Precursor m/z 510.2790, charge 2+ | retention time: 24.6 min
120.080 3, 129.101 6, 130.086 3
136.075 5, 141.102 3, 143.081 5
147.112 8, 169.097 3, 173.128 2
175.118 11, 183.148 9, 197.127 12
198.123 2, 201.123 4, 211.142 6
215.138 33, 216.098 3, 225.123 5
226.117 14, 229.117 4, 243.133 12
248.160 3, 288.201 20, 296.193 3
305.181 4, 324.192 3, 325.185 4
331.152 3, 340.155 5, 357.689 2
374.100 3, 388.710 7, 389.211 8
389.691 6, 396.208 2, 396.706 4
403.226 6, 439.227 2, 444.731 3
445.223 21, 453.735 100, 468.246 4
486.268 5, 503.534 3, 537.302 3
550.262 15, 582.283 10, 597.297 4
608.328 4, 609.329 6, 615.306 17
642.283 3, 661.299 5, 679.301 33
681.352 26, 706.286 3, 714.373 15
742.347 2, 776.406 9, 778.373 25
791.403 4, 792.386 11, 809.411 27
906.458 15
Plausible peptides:
- LPQVNYGTK: 99%
Calculated monoisotopic mass: 1018.5447 Da
Mass error: -1.3 ppm
Cleavages seen: 8 of 8
From protein: ATP-dependent RNA helicase A (rha-1, Q22307)
Position in protein: 185-193
Species: Caenorhabditis elegans
Measured neutral mass: 1018.543 Da
Matched peaks: y(1)-H2O (129.10); y(1)-NH3 (130.09); imm Y (136.08); y(1) (147.11); a(2) (183.15); internal-PQ-CO (198.12); b(2) (211.14); internal-PQ (226.12); y(2) (248.16); y(3) (305.18); internal-PQV (325.19); y(7)-H2O++ (396.21); internal-PQVN (439.23); y(8)-H2O++ (444.73); y(8)-NH3++ (445.22); y(8)++ (453.74); y(4) (468.25); y(5) (582.28); y(6) (681.35); y(7)-H2O (791.40); y(7)-NH3 (792.39); y(7) (809.41); y(8) (906.46)

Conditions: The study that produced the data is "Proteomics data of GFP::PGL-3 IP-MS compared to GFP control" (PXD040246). Species of origin: Caenorhabditis elegans. The proteins had been digested by trypsin. Run on Orbitrap Exploris 480, fragmented with HCD.